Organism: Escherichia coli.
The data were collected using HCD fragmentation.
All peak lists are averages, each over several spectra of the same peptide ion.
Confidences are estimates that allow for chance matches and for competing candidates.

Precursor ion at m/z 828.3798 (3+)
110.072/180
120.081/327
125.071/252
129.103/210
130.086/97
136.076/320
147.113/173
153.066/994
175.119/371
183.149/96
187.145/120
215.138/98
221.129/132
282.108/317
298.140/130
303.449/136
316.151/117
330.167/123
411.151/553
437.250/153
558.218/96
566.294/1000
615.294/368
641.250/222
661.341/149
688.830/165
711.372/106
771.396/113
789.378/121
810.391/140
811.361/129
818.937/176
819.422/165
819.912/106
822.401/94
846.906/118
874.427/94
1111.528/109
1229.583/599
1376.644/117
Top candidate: AGE(co2)EFTIDVTFPEEYHAENLK
ID confidence: 0.50
Close rivals: AGEE(co2)FTIDVTFPEEYHAENLK, probability 0.40
Localization is not certain.
From protein: Trigger factor (tig, P0A850); Organism: Escherichia coli
Fragment matches for the first candidate: 147.113 (y1), 711.372 (y6), 874.427 (y7), 1229.583 (y10), 615.294 (y10(2+)), 1376.644 (y11), 688.830 (y11(2+)), 129.103 (y1-H2O), 130.086 (y1-NH3), 298.140 (int(DVT-H2O)), 316.151 (int(DVT)), 330.167 (int(TID)), 110.072 (immonium H), 120.081 (immonium F), 136.076 (immonium Y)